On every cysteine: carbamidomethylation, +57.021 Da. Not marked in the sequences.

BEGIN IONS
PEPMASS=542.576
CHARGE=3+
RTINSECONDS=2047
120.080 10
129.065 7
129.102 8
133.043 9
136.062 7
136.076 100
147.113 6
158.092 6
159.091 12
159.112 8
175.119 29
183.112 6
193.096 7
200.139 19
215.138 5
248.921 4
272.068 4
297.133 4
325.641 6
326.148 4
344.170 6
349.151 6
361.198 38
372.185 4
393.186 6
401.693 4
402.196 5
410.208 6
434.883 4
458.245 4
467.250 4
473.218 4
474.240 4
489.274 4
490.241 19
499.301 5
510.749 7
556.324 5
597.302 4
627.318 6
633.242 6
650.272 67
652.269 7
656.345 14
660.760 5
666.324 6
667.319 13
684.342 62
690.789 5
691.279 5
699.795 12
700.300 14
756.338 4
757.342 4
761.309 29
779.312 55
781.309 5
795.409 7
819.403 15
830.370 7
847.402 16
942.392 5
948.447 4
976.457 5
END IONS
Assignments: {"175.12": "y1 +R", "361.20": "y2 +W", "490.24": "y3 +E", "650.27": "y4 +C", "325.64": "y4^2", "779.31": "y5 +E", "699.80": "y10^2", "756.34": "y11^2 +L", "627.32": "b5", "684.34": "b6 +G", "847.40": "b7 +Y", "976.46": "b8 +E", "158.09": "y1-NH3", "344.17": "y2-NH3", "473.22": "y3-NH3", "633.24": "y4-NH3", "761.31": "y5-H2O", "690.79": "y10-H2O^2", "691.28": "y10-NH3^2", "666.32": "b6-H2O", "667.32": "b6-NH3", "830.37": "b7-NH3", "200.14": "a2", "656.35": "a6", "948.45": "a8", "133.04": "imm. C(cam)", "136.08": "imm. Y", "159.09": "imm. W", "700.30": "y10^2+i"}
Call: NLRENGYECEWR, probability 99%
Mods: only the fixed ones | Formula: C68H100N22O23S | Explained intensity: 74% | Backbone bonds with an ion: 9 of 11 | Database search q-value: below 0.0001 | Order taken from the database: R3-N5

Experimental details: The sample was prepared from Homo sapiens. The sample: material: L-PRF conditioned medium; extract: conditioned medium, 3 kDa ultrafiltration. Digestion was done with trypsin. Mass spectrometer: LTQ Orbitrap Elite. Fragmentation method: HCD.